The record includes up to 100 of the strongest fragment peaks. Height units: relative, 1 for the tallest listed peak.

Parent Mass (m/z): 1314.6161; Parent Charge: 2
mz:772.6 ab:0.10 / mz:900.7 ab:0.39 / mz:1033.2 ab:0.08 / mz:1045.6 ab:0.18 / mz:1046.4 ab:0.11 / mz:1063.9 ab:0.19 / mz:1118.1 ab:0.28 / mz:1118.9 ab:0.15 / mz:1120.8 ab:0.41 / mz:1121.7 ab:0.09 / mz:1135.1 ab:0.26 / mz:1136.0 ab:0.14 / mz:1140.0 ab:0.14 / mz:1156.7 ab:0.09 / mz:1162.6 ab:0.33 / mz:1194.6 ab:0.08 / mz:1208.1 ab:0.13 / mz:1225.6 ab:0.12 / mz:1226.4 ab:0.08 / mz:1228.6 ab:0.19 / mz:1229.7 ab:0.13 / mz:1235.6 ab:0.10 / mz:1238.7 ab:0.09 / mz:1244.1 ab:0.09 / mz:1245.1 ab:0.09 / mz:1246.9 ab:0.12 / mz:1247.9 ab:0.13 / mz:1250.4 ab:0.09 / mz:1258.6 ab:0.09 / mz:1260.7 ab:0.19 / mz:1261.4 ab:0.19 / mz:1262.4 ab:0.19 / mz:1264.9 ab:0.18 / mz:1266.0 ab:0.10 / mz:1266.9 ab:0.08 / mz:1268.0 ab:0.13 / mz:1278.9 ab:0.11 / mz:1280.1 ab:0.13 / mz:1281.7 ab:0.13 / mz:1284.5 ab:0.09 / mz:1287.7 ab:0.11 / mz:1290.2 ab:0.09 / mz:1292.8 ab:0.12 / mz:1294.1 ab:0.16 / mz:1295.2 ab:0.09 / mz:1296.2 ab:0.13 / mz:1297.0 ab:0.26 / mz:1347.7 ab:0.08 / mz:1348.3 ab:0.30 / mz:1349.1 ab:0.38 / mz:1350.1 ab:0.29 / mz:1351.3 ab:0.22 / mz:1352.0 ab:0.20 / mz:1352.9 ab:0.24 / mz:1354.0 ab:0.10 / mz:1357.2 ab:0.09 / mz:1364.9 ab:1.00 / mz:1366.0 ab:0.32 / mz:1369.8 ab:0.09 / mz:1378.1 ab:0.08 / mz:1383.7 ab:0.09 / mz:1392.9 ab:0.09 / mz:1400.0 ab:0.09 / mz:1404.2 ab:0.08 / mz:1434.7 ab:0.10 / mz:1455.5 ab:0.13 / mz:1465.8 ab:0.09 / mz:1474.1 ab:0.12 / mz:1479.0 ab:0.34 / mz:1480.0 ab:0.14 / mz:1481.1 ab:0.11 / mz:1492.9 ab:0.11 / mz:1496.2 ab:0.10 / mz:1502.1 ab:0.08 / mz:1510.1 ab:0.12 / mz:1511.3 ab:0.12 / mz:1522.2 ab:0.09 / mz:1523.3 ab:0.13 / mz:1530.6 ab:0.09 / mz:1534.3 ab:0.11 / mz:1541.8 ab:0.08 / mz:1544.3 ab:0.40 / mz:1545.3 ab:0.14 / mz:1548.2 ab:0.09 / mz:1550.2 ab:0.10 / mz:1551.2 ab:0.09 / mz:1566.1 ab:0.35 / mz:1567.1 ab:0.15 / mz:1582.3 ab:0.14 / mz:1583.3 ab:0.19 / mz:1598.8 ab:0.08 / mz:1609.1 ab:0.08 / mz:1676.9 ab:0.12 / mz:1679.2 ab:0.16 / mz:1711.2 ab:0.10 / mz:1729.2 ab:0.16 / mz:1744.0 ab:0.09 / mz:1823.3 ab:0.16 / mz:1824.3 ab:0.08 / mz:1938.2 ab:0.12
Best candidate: EGILDYDGSLSNPFGYGAGQIDPSR [confident, 99%]
PTMs: none
Intensity explained: 31%
Backbone bonds with an ion: 11 of 24
Precursor neutral mass: 2627.218 Da
Residues whose order the peaks leave open: G2-Y6, G8-S9, G15-Y16, G17-A18, G19-R25
What each peak is: y7 772.6, y9 900.7, y11 1120.8, y12 1268.0, y13 1364.9, y14 1479.0, y15 1566.1, y16 1679.2, y18 1823.3, y19 1938.2, y24^2 1250.4, b12 1264.9, b12-H2O 1246.9, b12-NH3 1247.9, y10 or b10 1063.9, y11 13C 1121.7, b12 13C 1266.0, y13 13C 1366.0, y14 13C 1480.0, y15 13C 1567.1, y18 13C 1824.3

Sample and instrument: organism=Selaginella moellendorffii. Conditions of this sample: run type: fraction series; material: green tissue; extract: native protein extract, size exclusion chromatography; fraction: SEC fraction 26. Peptides were produced with trypsin as the protease. For these measurements the instrument was Orbitrap Fusion Lumos. Fragment tolerance: 0.5 m/z.